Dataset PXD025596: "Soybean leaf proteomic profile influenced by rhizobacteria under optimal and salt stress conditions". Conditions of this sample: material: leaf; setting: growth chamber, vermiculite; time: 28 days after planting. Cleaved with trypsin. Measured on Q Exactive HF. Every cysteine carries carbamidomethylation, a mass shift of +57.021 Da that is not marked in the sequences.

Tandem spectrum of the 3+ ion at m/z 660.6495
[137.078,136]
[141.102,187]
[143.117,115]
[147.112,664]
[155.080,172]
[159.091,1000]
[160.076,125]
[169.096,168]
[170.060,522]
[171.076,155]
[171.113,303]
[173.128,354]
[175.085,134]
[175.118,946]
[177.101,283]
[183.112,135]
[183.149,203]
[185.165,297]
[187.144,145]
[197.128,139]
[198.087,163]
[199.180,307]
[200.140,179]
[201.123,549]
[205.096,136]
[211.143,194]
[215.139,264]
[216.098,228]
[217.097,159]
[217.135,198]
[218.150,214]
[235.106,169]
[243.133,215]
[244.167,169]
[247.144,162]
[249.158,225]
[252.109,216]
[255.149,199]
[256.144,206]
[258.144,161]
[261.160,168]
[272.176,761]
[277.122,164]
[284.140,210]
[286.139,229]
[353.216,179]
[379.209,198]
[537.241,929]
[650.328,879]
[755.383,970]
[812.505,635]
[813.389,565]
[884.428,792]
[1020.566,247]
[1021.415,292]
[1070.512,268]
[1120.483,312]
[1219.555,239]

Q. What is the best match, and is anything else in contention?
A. NHDGIIYPWETFQGFR, near certain

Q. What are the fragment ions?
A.
175.118: y1
379.209: y3
755.383: y6
884.428: y7
1070.512: y8
252.109: b2
537.241: b5
650.328: b6
813.389: b7
286.139: internal-DGI
159.091: imm. W

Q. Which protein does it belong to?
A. Caleosin (LOC100306686, A0A0R0I7K9), residues 39 to 54; number of other genes with the same peptide: 2.

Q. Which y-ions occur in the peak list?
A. y1, y3, y6, y7 and y8.